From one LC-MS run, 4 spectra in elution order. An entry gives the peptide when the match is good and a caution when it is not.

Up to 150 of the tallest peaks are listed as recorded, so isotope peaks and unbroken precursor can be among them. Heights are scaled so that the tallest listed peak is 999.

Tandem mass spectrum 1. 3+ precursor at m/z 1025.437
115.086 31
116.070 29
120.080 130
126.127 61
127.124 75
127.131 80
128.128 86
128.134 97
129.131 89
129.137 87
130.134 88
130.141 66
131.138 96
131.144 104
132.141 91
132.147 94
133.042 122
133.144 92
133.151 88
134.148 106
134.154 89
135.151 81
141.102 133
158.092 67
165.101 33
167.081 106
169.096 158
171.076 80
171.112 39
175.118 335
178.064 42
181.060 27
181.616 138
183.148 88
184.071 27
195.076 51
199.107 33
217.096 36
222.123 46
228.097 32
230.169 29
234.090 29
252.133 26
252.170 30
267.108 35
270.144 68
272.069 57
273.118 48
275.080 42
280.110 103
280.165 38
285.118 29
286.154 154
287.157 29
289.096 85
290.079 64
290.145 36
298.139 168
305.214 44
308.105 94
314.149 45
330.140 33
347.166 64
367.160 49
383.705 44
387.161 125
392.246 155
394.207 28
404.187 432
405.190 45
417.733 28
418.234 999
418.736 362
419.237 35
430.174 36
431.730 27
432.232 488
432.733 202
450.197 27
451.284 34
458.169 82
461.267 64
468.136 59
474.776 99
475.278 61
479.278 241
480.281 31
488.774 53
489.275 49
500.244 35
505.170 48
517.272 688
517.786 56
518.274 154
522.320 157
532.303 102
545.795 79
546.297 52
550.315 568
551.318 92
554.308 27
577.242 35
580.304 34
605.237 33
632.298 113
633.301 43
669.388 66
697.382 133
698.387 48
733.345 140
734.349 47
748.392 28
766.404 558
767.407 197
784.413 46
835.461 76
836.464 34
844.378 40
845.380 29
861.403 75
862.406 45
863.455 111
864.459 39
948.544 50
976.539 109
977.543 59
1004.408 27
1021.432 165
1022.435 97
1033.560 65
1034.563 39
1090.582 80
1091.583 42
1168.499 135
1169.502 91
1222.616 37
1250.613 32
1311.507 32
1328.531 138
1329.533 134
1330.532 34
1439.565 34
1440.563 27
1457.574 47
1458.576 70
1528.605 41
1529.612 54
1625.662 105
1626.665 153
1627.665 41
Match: (+304.21)-SSAFS(+79.97)PLGGC(+57.02)TPAEC(+57.02)FC(+57.02)QTDIGGDR
Probability correct: 0.99
Taxon: Homo sapiens
Matched peaks: 120.080 is immonium F, 126.127 is tag reporter, 127.124 is tag reporter, 127.131 is tag reporter, 128.128 is tag reporter, 128.134 is tag reporter, 129.131 is tag reporter, 129.137 is tag reporter, 130.134 is tag reporter, 130.141 is tag reporter, 131.138 is tag reporter, 131.144 is tag reporter, 132.141 is tag reporter, 132.147 is tag reporter, 133.042 is immonium C(cam), 133.144 is tag reporter, 133.151 is tag reporter, 134.148 is tag reporter, 134.154 is tag reporter, 135.151 is tag reporter, 141.102 is internal-PA-CO, 158.092 is y1-NH3, 169.096 is internal-PA, 171.112 is internal-LG, 175.118 is y1, 199.107 is internal-TP, 252.133 is internal-TPA-H2O, 270.144 is internal-TPA, 272.069 is internal-EC(+57.02)-H2O, 273.118 is y2-NH3, 275.080 is internal-GGC(+57.02), 280.110 is internal-C(+57.02)F-CO, 289.096 is internal-C(+57.02)Q, 290.079 is internal-EC(+57.02), 290.145 is y2, 298.139 is internal-PAE, 305.214 is cleaved tag, 308.105 is internal-C(+57.02)F, 330.140 is y3-NH3, 347.166 is y3, 387.161 is y4-NH3, 392.246 is b1, 404.187 is y4, 405.190 is y4 M+1, 430.174 is internal-C(+57.02)TPA, 451.284 is a2, 458.169 is internal-PAEC(+57.02), 461.267 is b2-H2O, 468.136 is internal-C(+57.02)FC(+57.02), 479.278 is b2, 480.281 is b2 M+1, 500.244 is y5-NH3, 505.170 is internal-C(+57.02)QTD, 517.272 is y5, 518.274 is y5 M+1, 522.320 is a3, 532.303 is b3-H2O, 550.315 is b3, 551.318 is b3 M+1, 605.237 is internal-PAEC(+57.02)F, 632.298 is y6, 633.301 is y6 M+1, 669.388 is a4, 697.382 is b4, 698.387 is b4 M+1, 733.345 is y7, 734.349 is y7 M+1, 766.404 is b5-H3PO4, 767.407 is b5-H3PO4 M+1, 844.378 is y8-NH3, 845.380 is y8-NH3 M+1, 861.403 is y8, 862.406 is y8 M+1, 863.455 is b6-H3PO4, 864.459 is b6-H3PO4 M+1, 976.539 is b7-H3PO4, 977.543 is b7-H3PO4 M+1, 1004.408 is y9-NH3, 1021.432 is y9, 1022.435 is y9 M+1, 1033.560 is b8-H3PO4, 1034.563 is b8-H3PO4 M+1, 1090.582 is b9-H3PO4, 1091.583 is b9-H3PO4 M+1, 1168.499 is y10, 1169.502 is y10 M+1, 1250.613 is b10-H3PO4, 1311.507 is y11-NH3, 1328.531 is y11, 1329.533 is y11 M+1, 1330.532 is y11 M+2, 1439.565 is y12-H2O, 1440.563 is y12-H2O M+1, 1457.574 is y12, 1458.576 is y12 M+1, 1528.605 is y13, 1529.612 is y13 M+1, 1625.662 is y14, 1626.665 is y14 M+1, 1627.665 is y14 M+2

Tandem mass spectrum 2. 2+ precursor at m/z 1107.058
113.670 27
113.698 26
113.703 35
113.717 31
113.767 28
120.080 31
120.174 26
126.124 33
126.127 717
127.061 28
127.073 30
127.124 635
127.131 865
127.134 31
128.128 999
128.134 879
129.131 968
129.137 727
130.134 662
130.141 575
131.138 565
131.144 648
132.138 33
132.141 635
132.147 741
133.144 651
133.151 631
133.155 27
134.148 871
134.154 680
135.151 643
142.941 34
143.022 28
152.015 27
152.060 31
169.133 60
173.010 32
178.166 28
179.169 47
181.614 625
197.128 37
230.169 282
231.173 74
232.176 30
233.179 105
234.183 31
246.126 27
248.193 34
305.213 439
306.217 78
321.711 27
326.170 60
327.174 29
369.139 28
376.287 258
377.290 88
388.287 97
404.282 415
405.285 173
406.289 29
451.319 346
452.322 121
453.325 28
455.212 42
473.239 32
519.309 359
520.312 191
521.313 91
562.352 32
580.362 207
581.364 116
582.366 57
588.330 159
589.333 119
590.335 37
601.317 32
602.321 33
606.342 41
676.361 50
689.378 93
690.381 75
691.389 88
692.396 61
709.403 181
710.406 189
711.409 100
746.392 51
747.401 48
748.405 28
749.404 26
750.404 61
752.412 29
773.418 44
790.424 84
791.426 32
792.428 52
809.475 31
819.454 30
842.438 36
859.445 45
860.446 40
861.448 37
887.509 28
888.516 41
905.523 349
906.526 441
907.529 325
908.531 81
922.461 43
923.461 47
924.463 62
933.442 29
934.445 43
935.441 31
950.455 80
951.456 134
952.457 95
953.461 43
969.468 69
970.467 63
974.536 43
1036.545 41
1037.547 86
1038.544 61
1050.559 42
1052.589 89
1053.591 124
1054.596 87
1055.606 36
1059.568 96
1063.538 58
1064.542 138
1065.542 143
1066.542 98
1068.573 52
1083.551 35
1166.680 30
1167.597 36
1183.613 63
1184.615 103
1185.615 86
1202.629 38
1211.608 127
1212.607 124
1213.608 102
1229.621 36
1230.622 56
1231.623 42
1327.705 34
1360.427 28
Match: (+304.21)-VDST(+79.97)TC(+57.02)LFPVEEK(+304.21)
Probability correct: 0.55
Other candidates: (+304.21)-VDSTT(+79.97)C(+57.02)LFPVEEK(+304.21) 0.35; (+304.21)-VDS(+79.97)TTC(+57.02)LFPVEEK(+304.21) 0.10
Too few site-determining ions to place the modification firmly.
Taxon: Homo sapiens
Matched peaks (first sequence): 120.080 is immonium F, 126.124 is tag reporter, 126.127 is tag reporter, 127.124 is tag reporter, 127.131 is tag reporter, 127.134 is tag reporter, 128.128 is tag reporter, 128.134 is tag reporter, 129.131 is tag reporter, 129.137 is tag reporter, 130.134 is tag reporter, 130.141 is tag reporter, 131.138 is tag reporter, 131.144 is tag reporter, 132.138 is tag reporter, 132.141 is tag reporter, 132.147 is tag reporter, 133.144 is tag reporter, 133.151 is tag reporter, 133.155 is tag reporter, 134.148 is tag reporter, 134.154 is tag reporter, 135.151 is tag reporter, 305.213 is cleaved tag, 306.217 is cleaved tag M+1, 326.170 is internal-PVE, 327.174 is internal-PVE M+1, 376.287 is a1, 377.290 is a1 M+1, 404.282 is b1, 405.285 is b1 M+1, 406.289 is b1 M+2, 451.319 is y1, 452.322 is y1 M+1, 453.325 is y1 M+2, 455.212 is internal-PVEE, 473.239 is internal-FPVE, 519.309 is b2, 520.312 is b2 M+1, 521.313 is b2 M+2, 562.352 is y2-H2O, 580.362 is y2, 581.364 is y2 M+1, 582.366 is y2 M+2, 588.330 is b3-H2O, 589.333 is b3-H2O M+1, 590.335 is b3-H2O M+2, 606.342 is b3, 689.378 is b4-H3PO4, 690.381 is b4-H3PO4 M+1, 691.389 is y3-H2O, 692.396 is y3-H2O M+1, 709.403 is y3, 790.424 is b5-H3PO4, 791.426 is b5-H3PO4 M+1, 887.509 is y5-H2O, 905.523 is y5, 950.455 is b6-H3PO4, 1052.589 is y6, 1063.538 is b7-H3PO4

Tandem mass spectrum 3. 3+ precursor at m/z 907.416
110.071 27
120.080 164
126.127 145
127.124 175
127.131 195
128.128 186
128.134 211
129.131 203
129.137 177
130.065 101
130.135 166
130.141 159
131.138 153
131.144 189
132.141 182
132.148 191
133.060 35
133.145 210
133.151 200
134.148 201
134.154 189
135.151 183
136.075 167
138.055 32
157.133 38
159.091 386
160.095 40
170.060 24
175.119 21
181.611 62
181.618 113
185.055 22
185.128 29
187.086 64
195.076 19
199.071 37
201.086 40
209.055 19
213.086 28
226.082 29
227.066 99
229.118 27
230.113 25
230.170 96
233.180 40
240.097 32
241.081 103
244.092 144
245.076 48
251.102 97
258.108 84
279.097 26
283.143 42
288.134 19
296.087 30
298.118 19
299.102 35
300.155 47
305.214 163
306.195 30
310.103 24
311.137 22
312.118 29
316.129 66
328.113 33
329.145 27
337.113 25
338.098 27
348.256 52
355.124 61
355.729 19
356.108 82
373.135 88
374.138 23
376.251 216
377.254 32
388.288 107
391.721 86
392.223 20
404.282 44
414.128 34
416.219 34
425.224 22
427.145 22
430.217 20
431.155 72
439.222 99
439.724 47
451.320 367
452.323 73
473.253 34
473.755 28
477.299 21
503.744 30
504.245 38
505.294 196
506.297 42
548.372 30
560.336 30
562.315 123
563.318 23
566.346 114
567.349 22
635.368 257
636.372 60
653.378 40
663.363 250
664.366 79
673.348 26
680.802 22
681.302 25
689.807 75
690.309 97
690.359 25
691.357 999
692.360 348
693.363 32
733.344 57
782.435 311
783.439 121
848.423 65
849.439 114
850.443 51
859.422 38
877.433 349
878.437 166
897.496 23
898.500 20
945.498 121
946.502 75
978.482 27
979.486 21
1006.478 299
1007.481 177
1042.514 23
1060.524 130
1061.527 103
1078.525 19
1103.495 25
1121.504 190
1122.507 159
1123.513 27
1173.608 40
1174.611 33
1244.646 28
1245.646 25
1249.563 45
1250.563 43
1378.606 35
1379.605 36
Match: (+304.21)-AEGEWEDQEALDYFS(+79.97)DK(+304.21)
Probability correct: 0.99
Taxon: Homo sapiens
Matched peaks: 120.080 is immonium F, 126.127 is tag reporter, 127.124 is tag reporter, 127.131 is tag reporter, 128.128 is tag reporter, 128.134 is tag reporter, 129.131 is tag reporter, 129.137 is tag reporter, 130.135 is tag reporter, 130.141 is tag reporter, 131.138 is tag reporter, 131.144 is tag reporter, 132.141 is tag reporter, 132.148 is tag reporter, 133.145 is tag reporter, 133.151 is tag reporter, 134.148 is tag reporter, 134.154 is tag reporter, 135.151 is tag reporter, 136.075 is immonium Y, 157.133 is internal-AL-CO, 159.091 is immonium W, 160.095 is immonium W M+1, 185.128 is internal-AL, 201.086 is internal-EA, 227.066 is internal-ED-H2O, 229.118 is internal-LD, 230.113 is internal-QE-CO, 240.097 is internal-QE-H2O, 244.092 is internal-DQ, 245.076 is internal-ED, 251.102 is internal-DY-CO, 258.108 is internal-QE, 279.097 is internal-DY, 283.143 is internal-YF-CO, 288.134 is internal-EW-CO, 298.118 is internal-EW-H2O, 300.155 is internal-ALD, 305.214 is cleaved tag, 311.137 is internal-YF, 316.129 is internal-EW, 329.145 is internal-QEA, 348.256 is a1, 355.124 is internal-EDQ-H2O, 373.135 is internal-EDQ, 374.138 is internal-EDQ M+1, 376.251 is b1, 377.254 is b1 M+1, 391.721 is y4-H3PO4(2+), 392.223 is y4-H3PO4(2+) M+1, 431.155 is internal-WED, 451.320 is y1, 452.323 is y1 M+1, 473.253 is y5-H3PO4(2+), 473.755 is y5-H3PO4(2+) M+1, 477.299 is a2, 505.294 is b2, 506.297 is b2 M+1, 562.315 is b3, 563.318 is b3 M+1, 566.346 is y2, 567.349 is y2 M+1, 635.368 is y3-H3PO4, 636.372 is y3-H3PO4 M+1, 663.363 is a4, 664.366 is a4 M+1, 673.348 is b4-H2O, 691.357 is b4, 692.360 is b4 M+1, 693.363 is b4 M+2, 733.344 is y3, 782.435 is y4-H3PO4, 783.439 is y4-H3PO4 M+1, 849.439 is a5, 850.443 is a5 M+1, 859.422 is b5-H2O, 877.433 is b5, 878.437 is b5 M+1, 945.498 is y5-H3PO4, 946.502 is y5-H3PO4 M+1, 978.482 is a6, 979.486 is a6 M+1, 1006.478 is b6, 1007.481 is b6 M+1, 1060.524 is y6-H3PO4, 1061.527 is y6-H3PO4 M+1, 1103.495 is b7-H2O, 1121.504 is b7, 1122.507 is b7 M+1, 1123.513 is b7 M+2, 1173.608 is y7-H3PO4, 1174.611 is y7-H3PO4 M+1, 1244.646 is y8-H3PO4, 1245.646 is y8-H3PO4 M+1, 1249.563 is b8, 1250.563 is b8 M+1, 1378.606 is b9, 1379.605 is b9 M+1

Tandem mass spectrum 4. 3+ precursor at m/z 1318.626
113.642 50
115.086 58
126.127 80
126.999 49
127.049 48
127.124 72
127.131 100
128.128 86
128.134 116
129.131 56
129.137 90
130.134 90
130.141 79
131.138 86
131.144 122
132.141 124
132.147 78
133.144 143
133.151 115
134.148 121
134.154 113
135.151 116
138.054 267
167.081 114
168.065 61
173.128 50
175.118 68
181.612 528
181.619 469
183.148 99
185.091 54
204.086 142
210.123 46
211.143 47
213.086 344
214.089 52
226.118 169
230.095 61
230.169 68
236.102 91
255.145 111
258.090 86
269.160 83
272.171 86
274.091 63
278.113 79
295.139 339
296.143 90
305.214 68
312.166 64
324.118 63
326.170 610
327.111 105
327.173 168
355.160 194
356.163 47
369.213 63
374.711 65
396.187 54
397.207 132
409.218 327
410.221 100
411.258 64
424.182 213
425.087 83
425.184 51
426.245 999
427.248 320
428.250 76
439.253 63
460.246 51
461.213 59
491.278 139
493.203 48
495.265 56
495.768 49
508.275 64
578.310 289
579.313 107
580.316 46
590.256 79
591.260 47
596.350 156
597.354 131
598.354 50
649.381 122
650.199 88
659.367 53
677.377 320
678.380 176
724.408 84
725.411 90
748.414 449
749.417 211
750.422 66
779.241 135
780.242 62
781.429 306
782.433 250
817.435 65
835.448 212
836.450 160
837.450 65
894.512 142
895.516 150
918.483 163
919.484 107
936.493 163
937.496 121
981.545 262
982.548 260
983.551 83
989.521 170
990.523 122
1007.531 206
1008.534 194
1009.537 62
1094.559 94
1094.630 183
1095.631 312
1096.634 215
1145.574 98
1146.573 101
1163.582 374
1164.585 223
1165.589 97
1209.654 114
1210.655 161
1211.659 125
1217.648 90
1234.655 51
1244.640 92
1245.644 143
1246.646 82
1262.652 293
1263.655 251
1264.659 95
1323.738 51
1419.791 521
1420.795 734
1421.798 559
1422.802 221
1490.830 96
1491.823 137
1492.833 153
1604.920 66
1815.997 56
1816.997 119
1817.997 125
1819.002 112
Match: (+304.21)-GESVASTASS(+79.97)VPC(+57.02)S(+79.97)PQEPDLAPLDLSLGGAGIPGPR
Probability correct: 0.95
Taxon: Homo sapiens
Matched peaks: 126.127 is tag reporter, 127.124 is tag reporter, 127.131 is tag reporter, 128.128 is tag reporter, 128.134 is tag reporter, 129.131 is tag reporter, 129.137 is tag reporter, 130.134 is tag reporter, 130.141 is tag reporter, 131.138 is tag reporter, 131.144 is tag reporter, 132.141 is tag reporter, 132.147 is tag reporter, 133.144 is tag reporter, 133.151 is tag reporter, 134.148 is tag reporter, 134.154 is tag reporter, 135.151 is tag reporter, 175.118 is y1, 183.148 is internal-PL-CO, 185.091 is internal-PD-CO, 211.143 is internal-PL, 213.086 is internal-PD, 214.089 is internal-PD M+1, 226.118 is internal-PQ, 230.095 is internal-PC(+57.02)-CO, 255.145 is y2-NH3, 258.090 is internal-PC(+57.02), 272.171 is y2, 305.214 is cleaved tag, 312.166 is y3-NH3, 326.170 is internal-PDL, 327.173 is internal-PDL M+1, 355.160 is internal-PQE, 356.163 is internal-PQE M+1, 397.207 is internal-PDLA, 409.218 is y4-NH3, 410.221 is y4-NH3 M+1, 425.087 is internal-PC(+57.02)S(+79.97), 426.245 is y4, 427.248 is y4 M+1, 428.250 is y4 M+2, 439.253 is internal-PLDL, 491.278 is b2, 578.310 is b3, 579.313 is b3 M+1, 580.316 is b3 M+2, 596.350 is y6, 649.381 is a4, 650.199 is internal-PC(+57.02)S(+79.97)PQ, 659.367 is b4-H2O, 677.377 is b4, 678.380 is b4 M+1, 724.408 is y8, 748.414 is b5, 749.417 is b5 M+1, 750.422 is b5 M+2, 779.241 is internal-PC(+57.02)S(+79.97)PQE, 780.242 is internal-PC(+57.02)S(+79.97)PQE M+1, 781.429 is y9, 782.433 is y9 M+1, 817.435 is b6-H2O, 835.448 is b6, 836.450 is b6 M+1, 837.450 is b6 M+2, 894.512 is y10, 895.516 is y10 M+1, 918.483 is b7-H2O, 919.484 is b7-H2O M+1, 936.493 is b7, 937.496 is b7 M+1, 981.545 is y11, 982.548 is y11 M+1, 983.551 is y11 M+2, 989.521 is b8-H2O, 990.523 is b8-H2O M+1, 1007.531 is b8, 1008.534 is b8 M+1, 1009.537 is b8 M+2, 1094.559 is b9, 1094.630 is y12, 1163.582 is b10-H3PO4, 1164.585 is b10-H3PO4 M+1, 1165.589 is b10-H3PO4 M+2, 1209.654 is y13, 1210.655 is y13 M+1, 1211.659 is y13 M+2, 1262.652 is b11-H3PO4, 1263.655 is b11-H3PO4 M+1, 1264.659 is b11-H3PO4 M+2, 1419.791 is y15, 1420.795 is y15 M+1, 1421.798 is y15 M+2, 1422.802 is y15 M+3, 1490.830 is y16, 1491.823 is y16 M+1, 1492.833 is y16 M+2, 1815.997 is y19, 1816.997 is y19 M+1, 1817.997 is y19 M+2, 1819.002 is y19 M+3

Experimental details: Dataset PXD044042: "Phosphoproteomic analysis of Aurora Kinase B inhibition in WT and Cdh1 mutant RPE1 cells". The sample was taken from Homo sapiens. The sample: strain: RPE1; material: cells; tmt mix: wild type and Cdh1 mutant, barasertib and untreated. Digestion enzyme: trypsin. Setup: Orbitrap Eclipse, HCD.